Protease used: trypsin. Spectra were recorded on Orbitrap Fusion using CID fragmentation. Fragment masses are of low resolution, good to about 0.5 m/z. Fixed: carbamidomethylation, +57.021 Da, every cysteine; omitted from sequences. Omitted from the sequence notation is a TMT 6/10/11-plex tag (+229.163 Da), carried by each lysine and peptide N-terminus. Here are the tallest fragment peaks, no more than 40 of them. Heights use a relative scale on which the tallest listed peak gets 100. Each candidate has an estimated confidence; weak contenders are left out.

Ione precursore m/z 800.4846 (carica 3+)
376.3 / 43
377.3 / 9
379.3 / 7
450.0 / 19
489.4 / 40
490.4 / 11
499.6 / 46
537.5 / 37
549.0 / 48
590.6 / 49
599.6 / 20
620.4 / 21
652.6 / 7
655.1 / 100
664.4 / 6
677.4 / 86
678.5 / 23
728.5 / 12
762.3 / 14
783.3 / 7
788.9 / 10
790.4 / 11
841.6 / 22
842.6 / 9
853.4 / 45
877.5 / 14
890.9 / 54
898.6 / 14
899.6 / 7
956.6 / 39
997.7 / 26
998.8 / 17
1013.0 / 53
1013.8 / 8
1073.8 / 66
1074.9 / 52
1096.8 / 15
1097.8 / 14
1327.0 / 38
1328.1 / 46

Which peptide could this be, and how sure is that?
NGTLLIGVVTEPVSLGMIK, probability 99%

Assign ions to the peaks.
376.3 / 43 y1
377.3 / 9 y1 iso1
379.3 / 7 ?
450.0 / 19 b7++
489.4 / 40 y2
490.4 / 11 y2 iso1
499.6 / 46 b8++
537.5 / 37 y8++
549.0 / 48 b9++
590.6 / 49 b10-H2O++
599.6 / 20 b10++
620.4 / 21 y3
652.6 / 7 y10++
655.1 / 100 b11-H2O++
664.4 / 6 b11++
677.4 / 86 y4
678.5 / 23 y4 iso1
728.5 / 12 b5
762.3 / 14 b13++
783.3 / 7 ?
788.9 / 10 ?
790.4 / 11 y5
841.6 / 22 b6
842.6 / 9 b6 iso1
853.4 / 45 ?
877.5 / 14 y6
890.9 / 54 b16++
898.6 / 14 b7
899.6 / 7 b7 iso1
956.6 / 39 ?
997.7 / 26 b8
998.8 / 17 b8 iso1
1013.0 / 53 b18++
1013.8 / 8 ?
1073.8 / 66 y8
1074.9 / 52 y8 iso1
1096.8 / 15 b9
1097.8 / 14 ?
1327.0 / 38 b11
1328.1 / 46 ?

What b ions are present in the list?
b5, b6, b7, b8, b9, b10, b11, b13, b16 and b18.

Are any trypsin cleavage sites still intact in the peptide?
Missed sites: 0.